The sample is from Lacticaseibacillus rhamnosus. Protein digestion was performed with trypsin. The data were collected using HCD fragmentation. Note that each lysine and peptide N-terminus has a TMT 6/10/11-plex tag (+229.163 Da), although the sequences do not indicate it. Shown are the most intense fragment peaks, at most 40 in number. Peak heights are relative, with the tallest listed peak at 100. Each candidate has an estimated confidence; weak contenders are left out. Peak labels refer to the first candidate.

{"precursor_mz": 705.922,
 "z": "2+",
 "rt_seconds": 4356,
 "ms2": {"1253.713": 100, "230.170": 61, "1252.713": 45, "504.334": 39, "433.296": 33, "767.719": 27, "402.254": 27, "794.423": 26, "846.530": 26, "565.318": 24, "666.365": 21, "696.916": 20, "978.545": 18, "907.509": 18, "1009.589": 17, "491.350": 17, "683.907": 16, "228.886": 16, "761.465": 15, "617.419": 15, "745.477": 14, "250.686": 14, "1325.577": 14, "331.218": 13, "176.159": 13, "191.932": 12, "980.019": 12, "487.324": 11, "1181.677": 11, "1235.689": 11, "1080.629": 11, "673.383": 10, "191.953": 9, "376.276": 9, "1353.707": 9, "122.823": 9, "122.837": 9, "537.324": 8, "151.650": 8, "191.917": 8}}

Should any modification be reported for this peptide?
No modifications to list.

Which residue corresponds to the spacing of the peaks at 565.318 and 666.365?
The residue matching the gap of 101.047 is threonine (T), residue mass 101.048.

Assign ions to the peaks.
y1 at 376.28, y2 at 433.30, y3 at 504.33, y4 at 617.42, y5 at 745.48, y6 at 846.53, y7 at 1009.59, y8 at 1080.63, b1 at 331.22, b2 at 402.25, b3 at 565.32, b4 at 666.37, b5 at 794.42, b6 at 907.51, b7 at 978.55, a3 at 537.32, parent-H2O++ at 696.92, whole tag at 230.17

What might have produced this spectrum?
  TAYTQLAGK (prob. 0.99)

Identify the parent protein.
Cell division protein FtsI (BWR10_01845, A0AAX0K4C8), residues 345 to 353; number of other genes with the same peptide: 3.

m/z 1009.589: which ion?
The ion y7 accounts for m/z 1009.589: the last 7 residues (YTQLAGK), charge 1+.